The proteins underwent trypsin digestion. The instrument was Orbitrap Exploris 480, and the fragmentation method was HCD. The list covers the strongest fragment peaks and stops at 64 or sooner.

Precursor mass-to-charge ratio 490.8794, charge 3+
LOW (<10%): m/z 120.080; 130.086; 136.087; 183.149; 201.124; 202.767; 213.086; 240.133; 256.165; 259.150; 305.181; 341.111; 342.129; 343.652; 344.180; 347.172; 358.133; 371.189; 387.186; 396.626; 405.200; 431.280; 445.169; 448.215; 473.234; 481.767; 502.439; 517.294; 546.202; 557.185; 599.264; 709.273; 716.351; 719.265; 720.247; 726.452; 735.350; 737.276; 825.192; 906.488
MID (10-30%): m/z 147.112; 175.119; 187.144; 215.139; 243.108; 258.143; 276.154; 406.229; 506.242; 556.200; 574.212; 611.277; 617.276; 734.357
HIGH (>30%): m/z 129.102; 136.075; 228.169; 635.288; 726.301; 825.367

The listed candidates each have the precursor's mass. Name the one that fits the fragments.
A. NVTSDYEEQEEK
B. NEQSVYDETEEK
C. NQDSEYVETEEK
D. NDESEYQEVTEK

C fits best. b and y ions matched in the spectrum: 3 for A, 5 for B, 11 for C and 2 for D.

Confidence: high
Annotation:
mz,ion
129.102,y1-H2O
136.075,imm Y
635.288,y5
276.154,y2
147.112,y1
617.276,y5-H2O
258.143,y2-H2O
506.242,y4
734.357,y6
243.108,b2
574.212,b5
556.200,b5-H2O
358.133,b3
737.276,b6
387.186,y3-H2O
557.185,b5-NH3
720.247,b6-NH3
130.086,y1-NH3
445.169,b4
341.111,b3-NH3
405.200,y3
719.265,b6-H2O
716.351,y6-H2O